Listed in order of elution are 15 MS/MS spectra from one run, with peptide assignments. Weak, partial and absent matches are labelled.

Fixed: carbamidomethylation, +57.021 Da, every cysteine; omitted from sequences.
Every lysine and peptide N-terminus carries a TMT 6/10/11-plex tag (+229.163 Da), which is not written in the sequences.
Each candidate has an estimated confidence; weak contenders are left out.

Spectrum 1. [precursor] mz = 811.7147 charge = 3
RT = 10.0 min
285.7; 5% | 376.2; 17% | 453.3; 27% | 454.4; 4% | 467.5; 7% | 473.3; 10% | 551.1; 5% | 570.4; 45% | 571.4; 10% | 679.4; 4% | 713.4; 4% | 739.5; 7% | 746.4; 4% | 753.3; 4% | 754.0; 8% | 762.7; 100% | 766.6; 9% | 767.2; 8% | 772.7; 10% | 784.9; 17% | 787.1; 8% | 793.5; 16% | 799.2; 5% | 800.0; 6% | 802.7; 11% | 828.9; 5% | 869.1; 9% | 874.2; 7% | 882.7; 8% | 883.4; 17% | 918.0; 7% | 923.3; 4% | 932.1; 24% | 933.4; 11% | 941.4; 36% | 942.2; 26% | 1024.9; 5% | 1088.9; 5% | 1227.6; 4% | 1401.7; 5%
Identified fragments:
| m/z | ion |
|---|---|
| 376.2 | y1 |
| 473.3 | y2 |
| 570.4 | y3 |
| 285.7 | y3^2+ |
| 933.4 | y6 |
| 467.5 | y6^2+ |
| 713.4 | y11^2+ |
| 800.0 | y13^2+ |
| 828.9 | y14^2+ |
| 941.4 | y16^2+ |
| 551.1 | b3 |
| 932.1 | b16^2+ |
| 453.3 | b3-98 |
| 679.4 | b5-98 |
| 1227.6 | b11-98 |
| 1401.7 | b13-98 |
| 883.4 | b16-98^2+ |
| 454.4 | b3-98 iso1 |
| 571.4 | y3 iso1 |
Match: GPS(+79.97)PEGSSSTESSPEHPPK selected as M+1
Match confidence: 0.98
Modifications: phosphorylation on S3 | Calculated monoisotopic mass: 2431.1310 Da

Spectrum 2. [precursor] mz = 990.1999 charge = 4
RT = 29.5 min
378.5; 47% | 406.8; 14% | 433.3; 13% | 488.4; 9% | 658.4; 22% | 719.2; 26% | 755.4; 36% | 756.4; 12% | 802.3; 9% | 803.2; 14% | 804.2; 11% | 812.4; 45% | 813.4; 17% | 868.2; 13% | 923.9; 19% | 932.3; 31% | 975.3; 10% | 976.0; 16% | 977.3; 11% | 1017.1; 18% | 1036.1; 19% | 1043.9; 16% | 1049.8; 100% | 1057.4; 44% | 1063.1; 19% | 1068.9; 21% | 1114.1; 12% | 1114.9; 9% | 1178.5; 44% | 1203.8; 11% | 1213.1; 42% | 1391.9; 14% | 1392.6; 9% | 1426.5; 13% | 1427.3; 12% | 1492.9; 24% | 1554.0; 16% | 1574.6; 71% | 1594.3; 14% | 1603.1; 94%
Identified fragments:
| m/z | ion |
|---|---|
| 433.3 | y2 |
| 658.4 | y4 |
| 755.4 | y5 |
| 378.5 | y5^2+ |
| 812.4 | y6 |
| 406.8 | y6^2+ |
| 488.4 | y7^2+ |
| 719.2 | y11^2+ |
| 802.3 | y12^2+ |
| 868.2 | b14^2+ |
| 932.3 | b15^2+ |
| 1057.4 | b17^2+ |
| 1114.1 | b18^2+ |
| 1391.9 | b22^2+ |
| 1392.6 | y22-18^2+ |
| 975.3 | b16^2+ or y7 |
| 1426.5 | b23-18^2+ or b23-17^2+ |
| 756.4 | y5 iso1 |
| 813.4 | y6 iso1 |
Match: PSYGSGYQSHQGQQQSYNQS(+79.97)PYSNYGPPQGK
Match confidence: 0.75
Competing matches: PSYGSGYQSHQGQQQSYNQSPYS(+79.97)NYGPPQGK, 0.05

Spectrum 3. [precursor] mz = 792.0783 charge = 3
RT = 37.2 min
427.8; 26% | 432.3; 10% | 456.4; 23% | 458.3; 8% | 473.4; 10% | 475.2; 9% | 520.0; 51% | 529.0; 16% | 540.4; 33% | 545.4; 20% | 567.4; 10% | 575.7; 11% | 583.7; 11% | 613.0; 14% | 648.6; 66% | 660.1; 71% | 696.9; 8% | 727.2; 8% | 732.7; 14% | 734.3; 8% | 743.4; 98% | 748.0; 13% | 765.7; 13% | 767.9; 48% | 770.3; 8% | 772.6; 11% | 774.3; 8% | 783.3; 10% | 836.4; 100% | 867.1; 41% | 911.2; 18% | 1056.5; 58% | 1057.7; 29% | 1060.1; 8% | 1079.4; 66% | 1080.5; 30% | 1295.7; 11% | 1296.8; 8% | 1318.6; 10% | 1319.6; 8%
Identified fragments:
| m/z | ion |
|---|---|
| 473.4 | y2 |
| 727.2 | y4 |
| 911.2 | y6 |
| 1079.4 | y8 |
| 540.4 | y8^2+ |
| 575.7 | y9^2+ |
| 1318.6 | y11 |
| 660.1 | y11^2+ |
| 1056.5 | b9 |
| 529.0 | b9^2+ |
| 613.0 | b11^2+ |
| 1295.7 | b12 |
| 648.6 | b12^2+ |
| 732.7 | b14^2+ |
| 696.9 | b13^2+ or y13-98^2+ |
| 1057.7 | b9 iso1 |
| 1080.5 | y8 iso1 |
| 1296.8 | b12 iso1 |
| 1319.6 | y11 iso1 |
Match: VSAPVNSTAPAAPAPSSS(+79.97)PK
Match confidence: 0.65
Competing matches: VSAPVNSTAPAAPAPSS(+79.97)SPK, 0.15; VSAPVNSTAPAAPAPS(+79.97)SSPK, 0.10

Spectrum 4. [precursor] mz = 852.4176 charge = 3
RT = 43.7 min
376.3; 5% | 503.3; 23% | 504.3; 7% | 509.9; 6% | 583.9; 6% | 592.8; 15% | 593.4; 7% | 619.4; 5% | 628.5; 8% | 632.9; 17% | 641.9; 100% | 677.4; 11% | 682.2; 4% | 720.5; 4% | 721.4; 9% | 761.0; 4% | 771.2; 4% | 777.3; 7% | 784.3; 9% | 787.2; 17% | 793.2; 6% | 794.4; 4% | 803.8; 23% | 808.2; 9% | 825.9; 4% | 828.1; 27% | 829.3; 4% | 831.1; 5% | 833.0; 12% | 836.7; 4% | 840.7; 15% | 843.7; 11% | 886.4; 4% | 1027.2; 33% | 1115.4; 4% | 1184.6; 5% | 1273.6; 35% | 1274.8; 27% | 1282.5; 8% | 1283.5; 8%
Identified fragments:
| m/z | ion |
|---|---|
| 777.3 | y5 |
| 509.9 | y8^2+ |
| 1282.5 | y10 |
| 641.9 | y10^2+ |
| 677.4 | y11^2+ |
| 886.4 | y15^2+ |
| 1027.2 | y18^2+ |
| 503.3 | b3 |
| 784.3 | b6 |
| 1115.4 | b9 |
| 1273.6 | b11 |
| 632.9 | y10-18^2+ |
| 840.7 | b16-98^2+ |
| 592.8 | y10-98^2+ or b10-18^2+ |
| 628.5 | y11-98^2+ or b11-18^2+ |
| 1274.8 | b11 iso1 |
| 1283.5 | y10 iso1 |
Match: SSVPPSPSFSAPS(+79.97)PGSGSEQK
Match confidence: 0.90
Competing matches: SSVPPSPSFSAPSPGS(+79.97)GSEQK, 0.10
Modifications: phosphorylation on S13 | Calculated monoisotopic mass: 2554.2358 Da

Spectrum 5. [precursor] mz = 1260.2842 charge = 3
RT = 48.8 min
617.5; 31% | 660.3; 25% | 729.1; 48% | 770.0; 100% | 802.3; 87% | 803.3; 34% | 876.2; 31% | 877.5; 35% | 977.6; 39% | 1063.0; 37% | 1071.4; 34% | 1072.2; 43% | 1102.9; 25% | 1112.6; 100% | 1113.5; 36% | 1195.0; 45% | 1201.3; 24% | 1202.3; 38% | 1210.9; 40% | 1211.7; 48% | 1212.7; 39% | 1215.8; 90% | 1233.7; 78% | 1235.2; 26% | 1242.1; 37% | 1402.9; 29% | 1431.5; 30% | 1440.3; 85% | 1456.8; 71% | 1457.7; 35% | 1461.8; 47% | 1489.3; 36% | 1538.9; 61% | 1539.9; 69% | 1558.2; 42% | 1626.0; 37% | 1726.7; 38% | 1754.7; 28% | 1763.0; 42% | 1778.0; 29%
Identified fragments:
| m/z | ion |
|---|---|
| 802.3 | y4 |
| 1538.9 | y11 |
| 770.0 | y11^2+ |
| 1626.0 | y12 |
| 1726.7 | y13 |
| 1112.6 | y18^2+ |
| 660.3 | b4 |
| 876.2 | b6 |
| 1233.7 | b7 |
| 617.5 | b7^2+ |
| 1431.5 | b23^2+ |
| 1402.9 | y22-98^2+ |
| 1456.8 | b10-98 |
| 729.1 | b10-98^2+ |
| 877.5 | b13-98^2+ |
| 977.6 | b15-98^2+ |
| 1071.4 | b17-98^2+ |
| 803.3 | y4 iso1 |
| 1457.7 | b10-98 iso1 |
| 1539.9 | y11 iso1 |
Match: STLESEKPGS(+79.97)PEAAETSPPSNIIDHCEK selected as M+1
Match confidence: 0.65
Competing matches: STLESEKPGSPEAAETS(+79.97)PPSNIIDHCEK selected as M+1, 0.20

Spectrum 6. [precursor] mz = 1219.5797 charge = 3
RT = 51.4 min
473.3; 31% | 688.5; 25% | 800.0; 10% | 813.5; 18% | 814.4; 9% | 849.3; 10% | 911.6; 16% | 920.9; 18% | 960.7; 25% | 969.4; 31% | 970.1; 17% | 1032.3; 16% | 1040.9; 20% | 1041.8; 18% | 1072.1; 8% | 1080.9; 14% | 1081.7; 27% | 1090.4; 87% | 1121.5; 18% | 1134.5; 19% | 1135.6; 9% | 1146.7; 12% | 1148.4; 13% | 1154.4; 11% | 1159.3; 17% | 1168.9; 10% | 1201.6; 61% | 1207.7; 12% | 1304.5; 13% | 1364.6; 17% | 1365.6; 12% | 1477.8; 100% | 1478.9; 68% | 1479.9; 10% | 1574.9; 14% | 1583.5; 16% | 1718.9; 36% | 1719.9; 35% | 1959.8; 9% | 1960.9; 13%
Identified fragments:
| m/z | ion |
|---|---|
| 473.3 | y2 |
| 813.5 | y6 |
| 1134.5 | y9 |
| 688.5 | y12^2+ |
| 849.3 | y15^2+ |
| 920.9 | y17^2+ |
| 969.4 | y18^2+ |
| 1090.4 | y21^2+ |
| 1146.7 | y22^2+ |
| 1304.5 | y25^2+ |
| 1364.6 | b11 |
| 1477.8 | b12 |
| 1574.9 | b13 |
| 1718.9 | b15 |
| 800.0 | y15-98^2+ |
| 1080.9 | y21-18^2+ |
| 1168.9 | b23-98^2+ |
| 1121.5 | a9 |
| 814.4 | y6 iso1 |
| 1135.6 | y9 iso1 |
| 1365.6 | b11 iso1 |
| 1478.9 | b12 iso1 |
| 1719.9 | b15 iso1 |
Match: TNLTSQSSTTNLPGSPGSPGS(+79.97)PGSPGS(+79.97)PGSVPK selected as M+1
Match confidence: 0.60
Competing matches: TNLTSQSSTTNLPGSPGS(+79.97)PGSPGSPGS(+79.97)PGSVPK selected as M+1, 0.15; TNLTSQSSTTNLPGSPGSPGSPGS(+79.97)PGS(+79.97)PGSVPK selected as M+1, 0.10

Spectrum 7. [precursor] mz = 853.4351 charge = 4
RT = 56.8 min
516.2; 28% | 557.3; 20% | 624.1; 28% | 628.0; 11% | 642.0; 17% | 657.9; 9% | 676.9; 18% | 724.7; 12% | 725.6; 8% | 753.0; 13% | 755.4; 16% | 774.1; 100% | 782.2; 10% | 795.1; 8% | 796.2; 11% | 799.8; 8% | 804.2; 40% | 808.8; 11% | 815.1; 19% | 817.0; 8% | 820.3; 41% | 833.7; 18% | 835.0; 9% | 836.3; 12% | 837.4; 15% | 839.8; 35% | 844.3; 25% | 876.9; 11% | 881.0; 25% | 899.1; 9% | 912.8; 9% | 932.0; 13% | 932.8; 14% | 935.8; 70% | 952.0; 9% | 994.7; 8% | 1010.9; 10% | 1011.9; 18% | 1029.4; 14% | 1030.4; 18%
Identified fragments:
| m/z | ion |
|---|---|
| 774.1 | y9^2+ |
| 935.8 | y12^2+ |
| 557.3 | b4 |
| 676.9 | b13^2+ |
| 839.8 | y20-98^3+ |
| 628.0 | b13-98^2+ |
| 932.0 | b19-98^2+ |
Match: NAAAPAAS(+79.97)SGSGTSTPLIPS(+79.97)PKPEPEK selected as M+1
Match confidence: 0.25
Competing matches: NAAAPAASS(+79.97)GSGTSTPLIPS(+79.97)PKPEPEK selected as M+1, 0.20; NAAAPAASSGS(+79.97)GTSTPLIPS(+79.97)PKPEPEK selected as M+1, 0.20; NAAAPAASSGSGTST(+79.97)PLIPS(+79.97)PKPEPEK selected as M+1, 0.10

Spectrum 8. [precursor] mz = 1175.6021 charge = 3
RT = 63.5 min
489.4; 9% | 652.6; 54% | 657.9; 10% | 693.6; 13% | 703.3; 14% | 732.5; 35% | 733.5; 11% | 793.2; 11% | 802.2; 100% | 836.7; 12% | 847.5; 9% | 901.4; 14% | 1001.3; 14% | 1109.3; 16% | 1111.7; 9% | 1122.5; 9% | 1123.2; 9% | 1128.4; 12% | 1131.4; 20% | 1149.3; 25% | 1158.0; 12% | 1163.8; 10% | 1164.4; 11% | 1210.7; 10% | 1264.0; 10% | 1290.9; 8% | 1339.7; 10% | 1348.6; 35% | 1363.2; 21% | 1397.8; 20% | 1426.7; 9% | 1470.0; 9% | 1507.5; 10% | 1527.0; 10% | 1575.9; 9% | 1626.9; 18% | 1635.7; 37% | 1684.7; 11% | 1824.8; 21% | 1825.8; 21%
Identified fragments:
| m/z | ion |
|---|---|
| 489.4 | y2 |
| 732.5 | y4 |
| 847.5 | y5 |
| 652.6 | y7^2+ |
| 802.2 | y10^2+ |
| 1158.0 | y17^2+ |
| 1363.2 | y21^2+ |
| 703.3 | b5 |
| 901.4 | b7 |
| 1210.7 | b10 |
| 1426.7 | b12 |
| 793.2 | b14^2+ |
| 1339.7 | b22^2+ |
| 836.7 | y11-98^2+ |
| 1109.3 | y17-98^2+ |
| 1507.5 | y25-98^2+ |
| 1824.8 | b17-98 |
| 1290.9 | b22-98^2+ |
| 1348.6 | b23-98^2+ |
| 1470.0 | b25-98^2+ |
| 1001.3 | y15-98^2+ or b18-18^2+ |
| 1111.7 | b20^2+ or b9 |
| 1264.0 | y19^2+ or y20-98^2+ |
| 733.5 | y4 iso1 |
| 1825.8 | b17-98 iso1 |
Match: PSSTTPTPLVSETGGNS(+79.97)PSDKVDNELK
Match confidence: 0.90
Modifications: phosphorylation on S17 | Calculated monoisotopic mass: 3523.7903 Da

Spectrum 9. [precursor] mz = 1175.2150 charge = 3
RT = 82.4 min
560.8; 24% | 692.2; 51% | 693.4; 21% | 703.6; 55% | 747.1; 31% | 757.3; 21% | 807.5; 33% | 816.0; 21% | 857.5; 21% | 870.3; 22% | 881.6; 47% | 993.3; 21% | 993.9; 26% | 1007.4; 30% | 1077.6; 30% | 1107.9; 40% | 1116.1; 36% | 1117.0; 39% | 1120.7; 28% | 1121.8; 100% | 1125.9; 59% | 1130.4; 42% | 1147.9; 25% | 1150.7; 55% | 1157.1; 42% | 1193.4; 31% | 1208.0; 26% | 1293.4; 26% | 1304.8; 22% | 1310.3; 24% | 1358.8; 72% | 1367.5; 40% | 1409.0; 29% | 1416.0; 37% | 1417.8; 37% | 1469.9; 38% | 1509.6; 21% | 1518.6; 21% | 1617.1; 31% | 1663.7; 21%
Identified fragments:
| m/z | ion |
|---|---|
| 692.2 | y6 |
| 807.5 | y7 |
| 993.3 | y9 |
| 1193.4 | y11 |
| 1663.7 | y17 |
| 1117.0 | y22^2+ |
| 757.3 | b5 |
| 870.3 | b6 |
| 1007.4 | b7 |
| 1120.7 | b8 |
| 560.8 | b8^2+ |
| 703.6 | b11^2+ |
| 747.1 | b12^2+ |
| 1358.8 | b25^2+ |
| 1416.0 | b26^2+ |
| 1518.6 | b28^2+ |
| 881.6 | b15-98^2+ |
| 1367.5 | b26-98^2+ |
| 993.9 | b17-17^2+ or b17-18^2+ |
| 1509.6 | b28-17^2+ or b28-18^2+ |
| 693.4 | y6 iso1 |
Match: SQLQALHIGLDSSS(+79.97)IGSGPGDAEADDGFPESR selected as M+1
Match confidence: 0.35
Competing matches: SQLQALHIGLDSS(+79.97)SIGSGPGDAEADDGFPESR selected as M+1, 0.30; SQLQALHIGLDS(+79.97)SSIGSGPGDAEADDGFPESR selected as M+1, 0.10; SQLQALHIGLDSSSIGS(+79.97)GPGDAEADDGFPESR selected as M+1, 0.10

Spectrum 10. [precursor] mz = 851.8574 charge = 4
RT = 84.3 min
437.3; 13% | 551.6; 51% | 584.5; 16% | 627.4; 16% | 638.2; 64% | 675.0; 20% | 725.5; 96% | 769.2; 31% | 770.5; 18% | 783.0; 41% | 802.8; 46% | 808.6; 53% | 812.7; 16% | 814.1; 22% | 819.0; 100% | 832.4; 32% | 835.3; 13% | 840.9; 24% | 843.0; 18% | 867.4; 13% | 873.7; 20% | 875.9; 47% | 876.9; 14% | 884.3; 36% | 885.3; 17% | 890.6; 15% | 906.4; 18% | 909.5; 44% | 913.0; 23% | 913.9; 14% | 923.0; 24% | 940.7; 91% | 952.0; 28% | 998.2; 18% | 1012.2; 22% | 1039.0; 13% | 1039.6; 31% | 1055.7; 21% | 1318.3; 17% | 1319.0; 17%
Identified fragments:
| m/z | ion |
|---|---|
| 437.3 | y3 |
| 638.2 | y5 |
| 769.2 | y6 |
| 884.3 | y7 |
| 906.4 | b6 |
| 725.5 | b8^2+ |
| 783.0 | b9^2+ |
| 875.9 | b10^2+ |
| 940.7 | b11^2+ |
| 998.2 | b12^2+ |
| 1055.7 | b13^2+ |
| 1318.3 | b17^2+ |
| 885.3 | y7 iso1 |
Match: SVDFNNWKDWEDDS(+79.97)DEDMSNFDR
Match confidence: 0.99
Modifications: phosphorylation on S14 | Calculated monoisotopic mass: 3403.4018 Da

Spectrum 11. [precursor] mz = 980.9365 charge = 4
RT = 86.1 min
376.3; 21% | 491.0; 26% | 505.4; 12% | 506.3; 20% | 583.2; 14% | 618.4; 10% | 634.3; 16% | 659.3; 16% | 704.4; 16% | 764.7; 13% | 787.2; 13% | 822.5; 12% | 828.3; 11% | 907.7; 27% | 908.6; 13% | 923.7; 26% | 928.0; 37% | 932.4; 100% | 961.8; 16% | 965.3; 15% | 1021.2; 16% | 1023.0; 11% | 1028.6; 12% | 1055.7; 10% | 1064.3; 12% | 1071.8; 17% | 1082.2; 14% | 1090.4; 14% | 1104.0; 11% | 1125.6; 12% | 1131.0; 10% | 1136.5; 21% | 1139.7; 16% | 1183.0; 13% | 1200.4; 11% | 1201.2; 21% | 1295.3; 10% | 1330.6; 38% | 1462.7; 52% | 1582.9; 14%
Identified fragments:
| m/z | ion |
|---|---|
| 376.3 | y1 |
| 659.3 | y3 |
| 491.0 | y6^2+ |
| 506.3 | b2 |
| 1330.6 | b10 |
| 822.5 | b13^2+ |
| 923.7 | b15^2+ |
| 1125.6 | y19-98^2+ |
| 1295.3 | b22^2+ or y21^2+ |
Match: LYPPGDEEEAELADSSGLYHEGS(+79.97)PSPGS(+79.97)PWK selected as M+1
Match confidence: 0.40
Competing matches: LYPPGDEEEAELADSSGLYHEGSPS(+79.97)PGS(+79.97)PWK selected as M+1, 0.25; LYPPGDEEEAELADSSGLYHEGS(+79.97)PS(+79.97)PGSPWK selected as M+1, 0.10; LYPPGDEEEAELADSS(+79.97)GLYHEGSPSPGS(+79.97)PWK selected as M+1, 0.05

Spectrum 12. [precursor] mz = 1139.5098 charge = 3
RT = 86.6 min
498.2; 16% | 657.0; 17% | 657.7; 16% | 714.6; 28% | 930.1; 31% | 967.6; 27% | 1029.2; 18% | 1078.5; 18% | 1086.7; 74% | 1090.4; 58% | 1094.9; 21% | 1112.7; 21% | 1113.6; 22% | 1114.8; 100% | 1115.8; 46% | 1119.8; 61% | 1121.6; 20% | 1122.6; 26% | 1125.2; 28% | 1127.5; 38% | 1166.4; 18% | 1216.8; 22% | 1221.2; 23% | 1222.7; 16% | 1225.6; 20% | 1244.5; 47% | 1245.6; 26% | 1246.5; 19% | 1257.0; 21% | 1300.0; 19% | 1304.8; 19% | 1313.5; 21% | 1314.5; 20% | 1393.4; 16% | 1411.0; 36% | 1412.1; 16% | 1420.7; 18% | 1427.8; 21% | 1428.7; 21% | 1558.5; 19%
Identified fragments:
| m/z | ion |
|---|---|
| 1313.5 | y9 |
| 1427.8 | y10 |
| 714.6 | y10^2+ |
| 930.1 | y14^2+ |
| 1086.7 | y17^2+ |
| 498.2 | b2 |
| 967.6 | b6 |
| 1244.5 | b8 |
| 1428.7 | b10 |
| 1029.2 | y16-18^2+ |
| 1112.7 | b7-18 |
| 1113.6 | b7-17 |
| 1125.2 | b18-98^2+ |
| 1222.7 | b19-18^2+ |
| 1216.8 | y8 or y19-17^2+ |
| 1245.6 | b8 iso1 |
| 1314.5 | y9 iso1 |
Match: TS(+79.97)QQNVYNPSEGSTWNPFDDDNFSK selected as M+1
Match confidence: 0.60
Competing matches: T(+79.97)SQQNVYNPSEGSTWNPFDDDNFSK selected as M+1, 0.10

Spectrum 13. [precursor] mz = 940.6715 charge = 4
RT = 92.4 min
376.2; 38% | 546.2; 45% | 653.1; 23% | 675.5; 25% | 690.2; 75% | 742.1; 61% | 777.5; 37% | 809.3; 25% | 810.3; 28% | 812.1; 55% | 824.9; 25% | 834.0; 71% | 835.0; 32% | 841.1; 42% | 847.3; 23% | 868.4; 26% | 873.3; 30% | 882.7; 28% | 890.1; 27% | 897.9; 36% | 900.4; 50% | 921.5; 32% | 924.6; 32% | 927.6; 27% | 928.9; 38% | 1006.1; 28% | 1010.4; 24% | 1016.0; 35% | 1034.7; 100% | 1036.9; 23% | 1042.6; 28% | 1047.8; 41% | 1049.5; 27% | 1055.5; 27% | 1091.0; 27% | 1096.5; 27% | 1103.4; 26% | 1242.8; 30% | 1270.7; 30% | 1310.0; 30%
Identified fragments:
| m/z | ion |
|---|---|
| 376.2 | y1 |
| 546.2 | y3 |
| 900.4 | y15^2+ |
| 675.5 | b11-98^2+ |
| 824.9 | b13-98^2+ |
| 1036.9 | b16-18^2+ |
| 1055.5 | y18-17^2+ or y18-18^2+ |
Match: WAYNN(+0.98)S(+79.97)DGGTAWISQESFDVDETDSGAGLK
Match confidence: 0.20
Competing matches: WAYN(+0.98)NS(+79.97)DGGTAWISQESFDVDETDSGAGLK, 0.20; WAYNNSDGGTAWISQESFDVDETDS(+79.97)GAGLK selected as M+1, 0.05

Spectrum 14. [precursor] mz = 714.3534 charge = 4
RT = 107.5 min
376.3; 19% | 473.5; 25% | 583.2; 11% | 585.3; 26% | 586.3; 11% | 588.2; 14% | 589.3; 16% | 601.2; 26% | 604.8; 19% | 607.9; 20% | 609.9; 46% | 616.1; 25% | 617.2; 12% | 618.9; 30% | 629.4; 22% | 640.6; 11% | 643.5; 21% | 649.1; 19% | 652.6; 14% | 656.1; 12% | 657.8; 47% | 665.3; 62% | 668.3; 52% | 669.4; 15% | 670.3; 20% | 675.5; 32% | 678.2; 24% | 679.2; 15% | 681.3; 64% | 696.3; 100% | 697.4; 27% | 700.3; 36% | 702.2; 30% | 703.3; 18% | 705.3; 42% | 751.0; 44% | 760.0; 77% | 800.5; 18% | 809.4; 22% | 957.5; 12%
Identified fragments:
| m/z | ion |
|---|---|
| 585.3 | y5 |
| 700.3 | y6 |
| 760.0 | y14^2+ |
| 809.4 | y15^2+ |
| 586.3 | y5 iso1 |
Match: FLQTEDSWVPAS(+79.97)PDTGLDPLTVR selected as M+1
Match confidence: 0.40
Competing matches: FLQTEDSWVPASPDT(+79.97)GLDPLTVR selected as M+1, 0.15

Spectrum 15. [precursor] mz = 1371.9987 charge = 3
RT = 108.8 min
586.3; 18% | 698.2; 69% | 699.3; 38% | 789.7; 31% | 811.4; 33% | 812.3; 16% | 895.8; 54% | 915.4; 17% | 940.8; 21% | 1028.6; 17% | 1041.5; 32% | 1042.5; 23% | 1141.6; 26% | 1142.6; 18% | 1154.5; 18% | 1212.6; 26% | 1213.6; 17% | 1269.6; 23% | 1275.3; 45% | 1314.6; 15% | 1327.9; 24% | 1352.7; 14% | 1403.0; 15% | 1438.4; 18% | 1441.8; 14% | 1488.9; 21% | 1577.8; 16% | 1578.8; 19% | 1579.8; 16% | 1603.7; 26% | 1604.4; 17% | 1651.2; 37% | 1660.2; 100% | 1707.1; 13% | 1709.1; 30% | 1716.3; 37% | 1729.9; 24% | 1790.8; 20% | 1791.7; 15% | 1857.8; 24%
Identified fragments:
| m/z | ion |
|---|---|
| 698.2 | y7 |
| 811.4 | y8 |
| 1041.5 | y10 |
| 1154.5 | y11 |
| 1577.8 | y15 |
| 789.7 | y15^2+ |
| 895.8 | y17^2+ |
| 586.3 | b3 |
| 915.4 | b6 |
| 1028.6 | b7 |
| 1141.6 | b8 |
| 1212.6 | b9 |
| 1441.8 | b12 |
| 1352.7 | b11-18 |
| 812.3 | y8 iso1 |
| 1042.5 | y10 iso1 |
| 1142.6 | b8 iso1 |
| 1213.6 | b9 iso1 |
Match: LQDISELLATGAGLSES(+79.97)EAEPDGDHNITELPQAVAGR selected as M+1
Match confidence: 0.30
Competing matches: LQDISELLATGAGLS(+79.97)ESEAEPDGDHNITELPQAVAGR selected as M+1, 0.30; LQDISELLAT(+79.97)GAGLSESEAEPDGDHN(+0.98)ITELPQAVAGR, 0.15; LQDISELLAT(+79.97)GAGLSESEAEPDGDHNITELPQAVAGR selected as M+1, 0.10

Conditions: The sample is from Homo sapiens. Recorded for this sample: strain: HEK293T; material: cells; extract: phosphopeptide enrichment (Fe-NTA); fraction: 6. The digest was prepared with trypsin. Spectra were acquired by CID fragmentation; the instrument was Orbitrap Fusion Lumos. Fragment tolerance: 0.5 m/z.